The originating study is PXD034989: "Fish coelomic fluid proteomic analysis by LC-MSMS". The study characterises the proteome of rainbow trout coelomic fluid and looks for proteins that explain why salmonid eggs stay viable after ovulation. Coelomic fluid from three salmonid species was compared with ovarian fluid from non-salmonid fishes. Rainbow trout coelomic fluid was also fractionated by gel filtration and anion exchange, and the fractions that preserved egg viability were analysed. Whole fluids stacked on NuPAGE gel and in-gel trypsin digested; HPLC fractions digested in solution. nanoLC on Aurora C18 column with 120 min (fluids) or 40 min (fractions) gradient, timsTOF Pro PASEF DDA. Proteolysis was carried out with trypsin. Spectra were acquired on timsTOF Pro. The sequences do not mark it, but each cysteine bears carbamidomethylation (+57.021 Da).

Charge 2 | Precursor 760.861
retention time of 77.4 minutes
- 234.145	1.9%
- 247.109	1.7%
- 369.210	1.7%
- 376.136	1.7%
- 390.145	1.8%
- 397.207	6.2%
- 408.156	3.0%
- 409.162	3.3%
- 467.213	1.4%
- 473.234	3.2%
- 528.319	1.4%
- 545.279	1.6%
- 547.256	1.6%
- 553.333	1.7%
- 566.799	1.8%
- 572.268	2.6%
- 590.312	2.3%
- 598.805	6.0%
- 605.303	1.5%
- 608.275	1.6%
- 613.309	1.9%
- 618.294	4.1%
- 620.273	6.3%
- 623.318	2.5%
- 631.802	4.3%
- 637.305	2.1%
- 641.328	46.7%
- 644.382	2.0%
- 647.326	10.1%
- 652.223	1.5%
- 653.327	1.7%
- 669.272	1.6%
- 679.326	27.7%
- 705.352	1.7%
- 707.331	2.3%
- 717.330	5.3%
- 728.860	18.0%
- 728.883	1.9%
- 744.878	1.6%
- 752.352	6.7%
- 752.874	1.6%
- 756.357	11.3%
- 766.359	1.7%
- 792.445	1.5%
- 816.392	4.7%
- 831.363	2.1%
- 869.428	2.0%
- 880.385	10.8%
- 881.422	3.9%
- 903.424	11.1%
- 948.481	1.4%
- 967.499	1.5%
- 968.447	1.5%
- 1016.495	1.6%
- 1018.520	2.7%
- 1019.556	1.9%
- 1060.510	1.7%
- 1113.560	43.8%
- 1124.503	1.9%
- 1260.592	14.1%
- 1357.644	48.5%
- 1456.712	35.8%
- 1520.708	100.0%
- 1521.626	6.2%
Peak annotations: 234.145 -> y2; 397.207 -> y3; 641.328 -> y5; 756.357 -> y6; 903.424 -> y7; 1016.495 -> y8; 1113.560 -> y9; 1260.592 -> y10; 1357.644 -> y11; 679.326 -> y11^2; 408.156 -> b3; 618.294 -> b5; 880.385 -> b7; 1124.503 -> b9; 623.318 -> y5-H2O; 647.326 -> y11-CH4SO^2; 390.145 -> b3-H2O; 816.392 -> b7-CH4SO; 1060.510 -> b9-CH4SO; 728.860 -> parent-CH4SO^2; 752.352 -> parent-NH3^2; 1520.708 -> parent; 473.234 -> int PIFD; 717.330 -> int PM(ox)PIFD
Putative peptide: YPM(ox)PIFDPFYSK (prob. 0.99)
Mods: oxidation on M3
Molecular formula: C75H101N13O19S
Calculated monoisotopic mass: 1519.7057 Da
Matched intensity: 76%